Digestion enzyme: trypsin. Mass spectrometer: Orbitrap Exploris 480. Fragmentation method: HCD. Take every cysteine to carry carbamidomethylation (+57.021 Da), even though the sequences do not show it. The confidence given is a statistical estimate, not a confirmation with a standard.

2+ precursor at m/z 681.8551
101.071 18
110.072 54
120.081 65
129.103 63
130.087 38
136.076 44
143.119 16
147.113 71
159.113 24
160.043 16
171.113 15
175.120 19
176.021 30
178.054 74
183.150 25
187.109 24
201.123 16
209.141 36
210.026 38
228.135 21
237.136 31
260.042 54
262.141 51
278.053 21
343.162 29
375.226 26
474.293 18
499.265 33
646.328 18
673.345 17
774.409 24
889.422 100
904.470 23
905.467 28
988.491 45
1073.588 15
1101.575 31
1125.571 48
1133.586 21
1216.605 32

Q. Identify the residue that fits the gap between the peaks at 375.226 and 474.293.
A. Subtraction gives 99.067, which matches the residue mass of valine (V) (99.068).

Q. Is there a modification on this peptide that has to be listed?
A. No reportable modification.

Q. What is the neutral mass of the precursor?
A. 1361.696 Da, found by subtracting 1.00728 from the m/z and multiplying the difference by 2.

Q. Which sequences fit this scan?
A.
* RNLDFQDVLDK - very high

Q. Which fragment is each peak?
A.
ion	m/z
y1	147.113
y2	262.141
y3	375.226
y4	474.293
b4	499.265
b5	646.328
b7	889.422
b8	988.491
b9	1101.575
b10	1216.605
y1-H2O	129.103
y1-NH3	130.087
precursor-NH3 2+	673.345
int. NLD	343.162
immonium Q	101.071
immonium F	120.081